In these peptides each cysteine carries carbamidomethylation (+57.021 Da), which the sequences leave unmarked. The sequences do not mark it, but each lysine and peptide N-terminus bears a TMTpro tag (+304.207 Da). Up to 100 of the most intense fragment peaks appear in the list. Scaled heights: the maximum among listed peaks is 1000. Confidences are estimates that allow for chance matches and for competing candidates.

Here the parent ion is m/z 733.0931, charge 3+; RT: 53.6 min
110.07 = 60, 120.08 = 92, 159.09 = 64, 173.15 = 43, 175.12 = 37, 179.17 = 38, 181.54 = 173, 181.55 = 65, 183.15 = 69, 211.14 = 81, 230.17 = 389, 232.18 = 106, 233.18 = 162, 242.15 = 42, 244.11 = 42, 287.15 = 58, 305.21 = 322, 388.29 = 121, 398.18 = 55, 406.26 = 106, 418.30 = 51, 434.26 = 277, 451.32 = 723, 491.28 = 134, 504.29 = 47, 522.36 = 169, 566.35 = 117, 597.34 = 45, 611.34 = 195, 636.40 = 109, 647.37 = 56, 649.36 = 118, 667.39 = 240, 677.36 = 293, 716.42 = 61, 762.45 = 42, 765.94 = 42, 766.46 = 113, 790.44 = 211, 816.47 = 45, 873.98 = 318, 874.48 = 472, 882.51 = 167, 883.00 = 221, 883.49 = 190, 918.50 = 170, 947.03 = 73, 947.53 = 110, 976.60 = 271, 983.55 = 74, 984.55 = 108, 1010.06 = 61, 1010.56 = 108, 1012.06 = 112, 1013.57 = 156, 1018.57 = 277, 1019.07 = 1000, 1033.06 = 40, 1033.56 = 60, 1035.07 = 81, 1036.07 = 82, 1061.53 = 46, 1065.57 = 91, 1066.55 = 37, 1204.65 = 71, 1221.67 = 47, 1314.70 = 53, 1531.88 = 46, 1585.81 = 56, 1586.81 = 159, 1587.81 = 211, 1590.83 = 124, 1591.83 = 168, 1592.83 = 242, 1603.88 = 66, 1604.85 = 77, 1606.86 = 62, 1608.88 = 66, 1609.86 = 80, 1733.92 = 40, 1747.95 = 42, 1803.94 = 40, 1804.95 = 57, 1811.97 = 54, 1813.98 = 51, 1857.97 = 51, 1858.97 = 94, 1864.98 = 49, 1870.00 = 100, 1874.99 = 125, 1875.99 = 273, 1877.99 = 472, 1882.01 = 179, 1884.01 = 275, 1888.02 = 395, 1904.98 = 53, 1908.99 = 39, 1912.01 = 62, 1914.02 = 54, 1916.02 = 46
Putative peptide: EGWLQFRPLVTDK 0.99
Modified residues: only the fixed ones
Calculated monoisotopic mass: 2196.2552 Da
Mass error: +1.0 ppm
Residues whose order the peaks leave open: P8-L9
Matched peaks: 120.08: immonium F, 159.09: immonium W, 305.21: tag ion, 406.26: a1, 434.26: b1, 451.32: y1, 491.28: b2, 566.35: y2, 611.34: b7^2+, 649.36: a3, 667.39: y3, 677.36: b3, 762.45: a4, 765.94: b10^2+, 766.46: y4, 790.44: b4, 816.47: b11^2+, 873.98: b12^2+, 874.48: b12^2+ iso1, 882.51: y12^2+, 883.00: y12^2+ iso1, 918.50: b5, 976.60: y6, 1065.57: b6, 1204.65: b7-NH3, 1221.67: b7

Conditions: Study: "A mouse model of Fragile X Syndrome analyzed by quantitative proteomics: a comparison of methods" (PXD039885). Derived from Mus musculus. The study compares seven quantitative proteomics strategies (label-free DDA, BoxCar, DIA, and several TMTpro methods including MS2, SPS-MS3, real-time search and complementary ion quantification) on cerebellum from wild type and Fmr1 knockout mice, a model of Fragile X Syndrome. Four biological replicates per genotype, each pooled from three mice, were prepared. In TMT runs all samples of both genotypes are multiplexed in one run. Peptides were generated by digestion with trypsin. Fragmentation was carried out by HCD, with Orbitrap Eclipse as the instrument.